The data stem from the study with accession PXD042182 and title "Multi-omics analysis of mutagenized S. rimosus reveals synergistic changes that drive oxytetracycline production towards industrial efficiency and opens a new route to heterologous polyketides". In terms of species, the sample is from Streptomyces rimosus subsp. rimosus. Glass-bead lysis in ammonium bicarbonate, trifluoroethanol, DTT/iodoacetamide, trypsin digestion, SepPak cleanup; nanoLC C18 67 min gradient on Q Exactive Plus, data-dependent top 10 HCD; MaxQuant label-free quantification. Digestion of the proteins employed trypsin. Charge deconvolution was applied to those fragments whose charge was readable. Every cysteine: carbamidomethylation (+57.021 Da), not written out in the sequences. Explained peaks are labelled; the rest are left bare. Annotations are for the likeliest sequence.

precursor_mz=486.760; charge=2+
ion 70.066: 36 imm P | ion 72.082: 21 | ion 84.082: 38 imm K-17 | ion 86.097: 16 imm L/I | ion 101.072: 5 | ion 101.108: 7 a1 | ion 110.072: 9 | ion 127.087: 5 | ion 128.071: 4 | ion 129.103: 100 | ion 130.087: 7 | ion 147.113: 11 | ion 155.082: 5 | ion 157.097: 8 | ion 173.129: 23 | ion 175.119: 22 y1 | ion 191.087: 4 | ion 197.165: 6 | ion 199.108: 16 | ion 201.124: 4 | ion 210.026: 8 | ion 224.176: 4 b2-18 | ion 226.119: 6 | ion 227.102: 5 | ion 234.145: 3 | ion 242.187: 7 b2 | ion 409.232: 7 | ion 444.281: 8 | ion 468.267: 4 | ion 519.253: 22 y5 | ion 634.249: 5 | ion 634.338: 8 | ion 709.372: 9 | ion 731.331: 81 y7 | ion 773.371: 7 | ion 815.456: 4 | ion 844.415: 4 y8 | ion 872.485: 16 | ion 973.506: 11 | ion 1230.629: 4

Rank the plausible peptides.
KLPDGSAER
Conf.: very high, 98%

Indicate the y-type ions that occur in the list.
y1, y5, y7 and y8.

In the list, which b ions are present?
b2.